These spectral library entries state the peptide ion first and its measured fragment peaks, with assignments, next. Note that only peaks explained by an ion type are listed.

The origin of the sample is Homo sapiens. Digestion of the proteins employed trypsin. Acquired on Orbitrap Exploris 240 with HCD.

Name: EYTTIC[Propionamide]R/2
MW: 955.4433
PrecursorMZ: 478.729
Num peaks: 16
102.055 332 a1
136.075 948 Y immonium
158.092 132 y1-NH3
175.106 99 TT-CO internal
175.119 628 y1
185.092 201 TT-H2O internal
203.103 107 TT internal
265.117 815 a2
293.113 126 b2
332.136 144 y2-NH3
349.164 698 y2
376.151 104 b3-H2O
462.248 770 y3
563.293 787 y4
664.343 999 y5
827.405 125 y6
Conf.: 90%